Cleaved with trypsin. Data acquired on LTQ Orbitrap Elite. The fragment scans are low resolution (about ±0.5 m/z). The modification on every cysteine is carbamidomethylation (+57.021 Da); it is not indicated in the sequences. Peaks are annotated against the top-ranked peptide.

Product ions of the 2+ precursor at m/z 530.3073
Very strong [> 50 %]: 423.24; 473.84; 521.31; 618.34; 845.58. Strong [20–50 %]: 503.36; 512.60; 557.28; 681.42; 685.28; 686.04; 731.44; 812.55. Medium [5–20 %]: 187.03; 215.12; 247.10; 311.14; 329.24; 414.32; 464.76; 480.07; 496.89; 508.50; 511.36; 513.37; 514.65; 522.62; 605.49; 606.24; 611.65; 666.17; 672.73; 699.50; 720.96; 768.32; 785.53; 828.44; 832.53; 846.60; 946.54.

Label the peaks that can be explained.
y4 (503.36), y5 (618.34), y6 (731.44), y7 (845.58), y7^2+ (423.24), y8 (946.54), y8^2+ (473.84), b2 (215.12), b3 (329.24), b5 (557.28), b7 (785.53), y7-NH3 (828.44), b3-H2O (311.14), b7-NH3 (768.32), a4 or y7-H2O^2+ (414.32), precursor-H2O^2+ (521.31), y7 M+1 (846.60)

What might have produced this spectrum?
1) LTNLDEVKK	firm, 99%

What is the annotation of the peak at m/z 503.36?
The peak at m/z 503.36 belongs to y4, i.e. the last 4 residues (EVKK), charge 1+.